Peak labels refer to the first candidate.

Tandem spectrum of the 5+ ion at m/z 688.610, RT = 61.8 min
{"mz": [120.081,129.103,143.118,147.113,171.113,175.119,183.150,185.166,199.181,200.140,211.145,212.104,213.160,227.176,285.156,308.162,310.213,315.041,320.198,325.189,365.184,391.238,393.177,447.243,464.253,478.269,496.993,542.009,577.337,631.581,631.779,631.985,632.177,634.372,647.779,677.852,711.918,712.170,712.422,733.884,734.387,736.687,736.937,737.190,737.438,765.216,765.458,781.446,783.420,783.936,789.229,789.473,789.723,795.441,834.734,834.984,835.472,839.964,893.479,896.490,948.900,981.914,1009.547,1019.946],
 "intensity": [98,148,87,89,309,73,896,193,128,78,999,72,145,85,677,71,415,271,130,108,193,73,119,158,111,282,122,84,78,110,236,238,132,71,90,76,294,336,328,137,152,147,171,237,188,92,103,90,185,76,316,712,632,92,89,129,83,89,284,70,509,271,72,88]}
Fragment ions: {"y1 +K": 147.113, "y4 +PYA": 478.269, "y5 +R": 634.372, "y6 +F": 781.446, "y8 +EV": 1009.547, "y12++": 733.884, "y13++ +V": 783.420, "y14++ +L": 839.964, "y24+++": 948.900, "y25+++ +V": 981.914, "y27^5 +PI": 631.581, "b2 +LG": 171.113, "b3 +N": 285.156, "b27+++": 1019.946, "y1-H2O": 129.103, "y2-H2O": 200.140, "b4-NH3": 365.184, "b6-NH3": 577.337, "a2": 143.118, "internal-PIV": 310.213, "internal-NPI": 325.189, "imm(F)": 120.081, "y27^5 isotope": 631.779, "y27^5 2nd isotope": 631.985, "y12++ isotope": 734.387}
Peptide call: LGNPIVPLNIRLFLAKLVINTEEVFRPYAK isolated at M+1
Conf.: 0.90
Modifications: none | Elemental formula: C163H265N41O40 | Theoretical neutral mass: 3436.9963 Da | Matched intensity: 36% | Protein match: DNA-dependent protein kinase catalytic subunit (PRKDC, P78527) | Position in protein: 2133-2162 | Organism: Homo sapiens | Neutral mass: 3438.014 Da (M+1 peak) | Order not shown by the fragments: L1-G2, P4-I5, P7-K16, I19-E22, E23-V24, Y28-A29

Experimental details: Sampled organism(s): Homo sapiens. The digestion used trypsin. Fragmentation technique: HCD.